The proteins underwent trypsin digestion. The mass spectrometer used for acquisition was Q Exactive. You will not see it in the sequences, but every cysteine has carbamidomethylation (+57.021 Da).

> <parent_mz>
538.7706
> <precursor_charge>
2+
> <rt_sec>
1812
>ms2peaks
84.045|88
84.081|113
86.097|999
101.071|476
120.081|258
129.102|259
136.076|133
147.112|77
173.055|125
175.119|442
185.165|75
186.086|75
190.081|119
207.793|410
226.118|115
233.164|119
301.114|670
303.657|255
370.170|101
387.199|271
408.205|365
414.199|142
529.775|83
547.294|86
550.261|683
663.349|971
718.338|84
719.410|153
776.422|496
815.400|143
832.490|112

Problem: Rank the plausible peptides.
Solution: DGQIIYPDR (near certain, 99%)

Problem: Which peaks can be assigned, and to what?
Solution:
ion	m/z
imm. L/I	86.10
y(5)	663.35
y(4)	550.26
b(3)	301.11
y(6)	776.42
imm. Q	101.07
y(1)	175.12
y(3)	387.20
b(4)	414.20
imm. Y	136.08
b(2)	173.06
y(3)-NH3	370.17
imm. Q-NH3	84.05
int(GQ)	186.09

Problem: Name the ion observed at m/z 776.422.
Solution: Peak m/z 776.422 -> y(6): the last 6 residues (IIYPDR), charge 1+.